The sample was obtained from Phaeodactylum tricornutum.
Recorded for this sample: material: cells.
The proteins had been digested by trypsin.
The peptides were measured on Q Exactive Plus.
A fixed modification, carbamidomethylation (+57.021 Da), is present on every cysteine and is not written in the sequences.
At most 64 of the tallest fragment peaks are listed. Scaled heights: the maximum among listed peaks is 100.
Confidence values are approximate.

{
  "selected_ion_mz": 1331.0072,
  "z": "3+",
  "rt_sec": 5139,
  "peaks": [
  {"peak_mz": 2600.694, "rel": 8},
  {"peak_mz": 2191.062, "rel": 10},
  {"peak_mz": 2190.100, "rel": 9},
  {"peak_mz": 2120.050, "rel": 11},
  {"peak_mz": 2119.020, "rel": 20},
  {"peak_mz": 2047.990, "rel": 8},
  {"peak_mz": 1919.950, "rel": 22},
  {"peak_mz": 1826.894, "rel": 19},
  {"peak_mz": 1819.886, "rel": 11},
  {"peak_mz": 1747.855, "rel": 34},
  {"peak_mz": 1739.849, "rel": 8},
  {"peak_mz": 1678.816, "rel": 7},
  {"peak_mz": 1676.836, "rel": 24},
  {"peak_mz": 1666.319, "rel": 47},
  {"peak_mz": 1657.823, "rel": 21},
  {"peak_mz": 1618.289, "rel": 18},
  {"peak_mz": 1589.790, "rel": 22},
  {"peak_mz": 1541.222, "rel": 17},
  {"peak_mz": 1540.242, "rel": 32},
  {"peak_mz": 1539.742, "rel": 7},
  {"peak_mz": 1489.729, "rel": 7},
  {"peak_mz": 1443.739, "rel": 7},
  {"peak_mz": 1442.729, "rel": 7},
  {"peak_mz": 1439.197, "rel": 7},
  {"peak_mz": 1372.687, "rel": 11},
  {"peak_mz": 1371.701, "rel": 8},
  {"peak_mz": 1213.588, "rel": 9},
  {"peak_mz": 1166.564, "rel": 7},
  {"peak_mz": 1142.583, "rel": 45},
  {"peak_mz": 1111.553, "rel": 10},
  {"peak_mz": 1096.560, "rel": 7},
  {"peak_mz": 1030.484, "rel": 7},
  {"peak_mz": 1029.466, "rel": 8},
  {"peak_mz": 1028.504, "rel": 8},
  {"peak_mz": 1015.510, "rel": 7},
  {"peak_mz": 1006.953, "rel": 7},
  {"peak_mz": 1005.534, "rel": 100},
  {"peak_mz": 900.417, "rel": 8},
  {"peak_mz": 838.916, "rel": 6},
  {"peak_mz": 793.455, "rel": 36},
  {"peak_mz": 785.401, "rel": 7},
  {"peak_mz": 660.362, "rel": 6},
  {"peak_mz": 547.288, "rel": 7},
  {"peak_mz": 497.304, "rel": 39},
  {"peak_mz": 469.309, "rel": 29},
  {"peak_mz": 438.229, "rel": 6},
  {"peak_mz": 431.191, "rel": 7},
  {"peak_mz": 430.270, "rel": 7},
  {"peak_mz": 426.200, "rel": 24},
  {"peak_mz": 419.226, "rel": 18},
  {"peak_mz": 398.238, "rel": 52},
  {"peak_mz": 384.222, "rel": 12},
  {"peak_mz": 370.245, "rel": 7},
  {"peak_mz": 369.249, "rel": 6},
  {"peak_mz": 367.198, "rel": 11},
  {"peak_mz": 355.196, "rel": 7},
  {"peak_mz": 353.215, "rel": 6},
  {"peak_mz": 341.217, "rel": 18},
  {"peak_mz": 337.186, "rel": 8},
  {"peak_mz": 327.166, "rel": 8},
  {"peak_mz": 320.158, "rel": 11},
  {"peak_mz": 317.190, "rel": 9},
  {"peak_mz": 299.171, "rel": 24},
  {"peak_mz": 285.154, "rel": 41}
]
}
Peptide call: VIQGVYPGVTTSELDELAAQTAASFATQHPDYSILAAR
How sure: high
Mods: none; Elemental formula: C177H276N46O59; Intensity explained: 67%; Species: Phaeodactylum tricornutum; Precursor neutral mass: 3990.000 Da; Order taken from the database: V1-Q3, P7-V9, T10-L17, T21-A22, T27-Q28, P30-D31, Y32-I34, A36-R38
Fragment assignments: y3 +AAR 317.190, y4 +L 430.270, y7 +YSI 793.455, y9 +PD 1005.534, y10 +H 1142.583, y12 +TQ 1371.701, y13 +A 1442.729, y14 +F 1589.790, y15 +S 1676.836, y15++ 838.916, y16 +A 1747.855, y18 +TA 1919.950, y19 +Q 2047.990, y20 +A 2119.020, y21 +A 2190.100, y29++ 1539.742, y32++ +PGV 1666.319, b3 +VIQ 341.217, b4 +G 398.238, b5 +V 497.304, b6 +Y 660.362, y19-H2O++ 1015.510, y32-NH3++ 1657.823, a4 370.245, a5 469.309, internal-QGV 285.154, internal-IQG 299.171, internal-GVY 320.158, internal-PGVT 355.196, internal-ILAA 369.249, internal-LAAQ 384.222, y13 M+1 1443.739